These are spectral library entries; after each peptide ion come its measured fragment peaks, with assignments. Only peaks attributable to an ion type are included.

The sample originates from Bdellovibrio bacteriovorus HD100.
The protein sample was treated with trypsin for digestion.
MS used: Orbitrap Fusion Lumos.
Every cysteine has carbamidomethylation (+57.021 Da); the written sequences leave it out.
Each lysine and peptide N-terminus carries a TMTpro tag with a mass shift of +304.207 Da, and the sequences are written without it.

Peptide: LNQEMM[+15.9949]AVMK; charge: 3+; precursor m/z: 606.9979
  305.215 0.14 "tag ion"
  418.299 0.36 "b1"
  451.320 0.86 "y1"
  532.339 0.21 "b2"
  582.360 1.00 "y2"
  660.398 0.38 "b3"
  681.428 0.24 "y3"
  752.466 0.24 "y4"
  789.442 0.90 "b4"
  920.484 0.34 "b5"
Chance of being right: 0.99

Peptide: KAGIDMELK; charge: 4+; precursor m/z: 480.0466
  305.214 0.11 "tag ion"
  369.260 0.06 "b1++"
  433.292 0.18 "b3++"
  451.319 0.73 "y1"
  489.834 0.09 "b4++"
  547.345 1.00 "b5++"
  564.402 0.26 "y2"
  612.866 0.10 "b6++"
  675.433 0.10 "y3-H2O"
  677.387 0.14 "b7++"
Chance of being right: 0.99

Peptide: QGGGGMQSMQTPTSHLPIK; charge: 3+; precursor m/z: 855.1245
  251.150 0.03 "internal HL"
  305.214 0.04 "tag ion"
  338.182 0.03 "internal SHL"
  423.198 0.06 "internal PTSH"
  433.272 0.09 "b1"
  451.320 0.24 "y1"
  536.282 0.06 "internal PTSHL"
  564.403 0.06 "y2"
  598.871 0.04 "y8++"
  661.360 0.08 "b5"
  661.456 1.00 "y3"
  774.540 0.18 "y4"
  792.398 0.11 "b6"
  886.411 0.07 "b15-H2O++"
  886.911 0.09 "b15-NH3++"
  895.419 0.06 "b15++"
  895.919 0.08 "b15++ M+1"
  911.602 0.03 "y5"
  920.457 0.13 "b7"
  951.956 0.04 "b16++"
  989.481 0.04 "b8-H2O"
  1007.488 0.10 "b8"
  1138.527 0.08 "b9"
  1196.736 0.08 "y8"
  1266.587 0.11 "b10"
  1367.634 0.13 "b11"
Chance of being right: 0.99